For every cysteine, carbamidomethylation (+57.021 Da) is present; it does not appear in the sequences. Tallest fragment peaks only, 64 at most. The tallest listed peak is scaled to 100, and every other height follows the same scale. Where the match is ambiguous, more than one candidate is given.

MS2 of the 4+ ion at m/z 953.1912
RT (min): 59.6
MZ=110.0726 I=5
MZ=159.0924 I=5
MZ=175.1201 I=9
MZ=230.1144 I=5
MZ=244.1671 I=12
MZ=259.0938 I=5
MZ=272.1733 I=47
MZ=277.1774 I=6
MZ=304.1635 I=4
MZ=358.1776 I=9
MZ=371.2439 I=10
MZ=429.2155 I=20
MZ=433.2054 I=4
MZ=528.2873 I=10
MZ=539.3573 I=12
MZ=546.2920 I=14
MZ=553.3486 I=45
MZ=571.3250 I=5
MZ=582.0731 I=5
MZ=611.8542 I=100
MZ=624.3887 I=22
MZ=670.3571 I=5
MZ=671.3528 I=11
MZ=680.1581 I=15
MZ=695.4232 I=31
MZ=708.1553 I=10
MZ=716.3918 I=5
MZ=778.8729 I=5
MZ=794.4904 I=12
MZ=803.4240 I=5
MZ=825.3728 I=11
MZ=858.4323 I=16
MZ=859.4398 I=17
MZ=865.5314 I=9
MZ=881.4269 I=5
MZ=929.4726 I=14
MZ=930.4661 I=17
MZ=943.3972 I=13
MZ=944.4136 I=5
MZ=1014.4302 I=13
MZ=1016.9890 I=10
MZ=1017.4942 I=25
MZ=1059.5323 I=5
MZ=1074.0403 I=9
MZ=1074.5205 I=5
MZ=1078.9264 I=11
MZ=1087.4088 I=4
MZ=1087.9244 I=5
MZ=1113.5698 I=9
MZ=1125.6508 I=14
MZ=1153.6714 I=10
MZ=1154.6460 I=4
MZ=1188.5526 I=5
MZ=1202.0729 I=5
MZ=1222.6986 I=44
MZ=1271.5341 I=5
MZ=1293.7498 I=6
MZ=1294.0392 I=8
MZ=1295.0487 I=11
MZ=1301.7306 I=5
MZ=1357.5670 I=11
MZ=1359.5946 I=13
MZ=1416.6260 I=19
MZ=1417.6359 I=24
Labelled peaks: 110.0726 = imm. H, 159.0924 = imm. W, 175.1201 = y1, 230.1144 = internal-AGT, 259.0938 = b2, 277.1774 = y5²⁺, 358.1776 = internal-PPY, 429.2155 = internal-APPY, 528.2873 = internal-PPYAV, 553.3486 = y5, 611.8542 = y12²⁺, 624.3887 = y6, 695.4232 = y7, 794.4904 = y8, 865.5314 = y9, 1087.4088 = b21²⁺, 1125.6508 = y11, 1222.6986 = y12, 1293.7498 = y13
Matches:
- EEWDPEEGEGGYHGDEGAAGTITQ(deam)APPYAVAAPPLAR (65%)
- EEWDPEEGEGGYHGDEGAAGTITQAPPYAVAAPPLAR picked at isotope +1 (25%)
Either deamidation, or the instrument picked a heavier isotope.
Taxon: Homo sapiens; Observed mass: 3808.736 Da

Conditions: Sample species: Homo sapiens. Digestion protease: trypsin. Fragmentation | HCD.